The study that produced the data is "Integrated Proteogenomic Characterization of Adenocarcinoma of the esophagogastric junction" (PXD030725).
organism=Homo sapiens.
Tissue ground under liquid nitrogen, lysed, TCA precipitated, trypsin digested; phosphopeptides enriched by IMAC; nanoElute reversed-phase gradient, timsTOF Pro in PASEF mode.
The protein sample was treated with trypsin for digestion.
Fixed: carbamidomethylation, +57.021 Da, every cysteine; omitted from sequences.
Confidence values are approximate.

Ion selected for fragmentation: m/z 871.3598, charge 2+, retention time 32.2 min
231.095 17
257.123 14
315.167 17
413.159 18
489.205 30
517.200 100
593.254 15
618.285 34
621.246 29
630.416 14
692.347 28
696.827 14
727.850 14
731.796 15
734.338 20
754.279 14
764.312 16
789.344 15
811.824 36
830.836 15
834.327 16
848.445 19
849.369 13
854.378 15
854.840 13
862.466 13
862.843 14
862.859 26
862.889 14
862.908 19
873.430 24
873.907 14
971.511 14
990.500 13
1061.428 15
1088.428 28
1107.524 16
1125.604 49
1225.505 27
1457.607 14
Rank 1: DTYHPMSEYPTYHT
Confidence: 65%
Next best: something unlisted (confidence 35%)
Precursor neutral mass: 1740.705 Da
Identified fragments: y2 = 257.123, a4 = 489.205, b4 = 517.200, y5 = 618.285, b13^2 = 811.824, p-NH3^2 = 862.843, y10 = 1225.505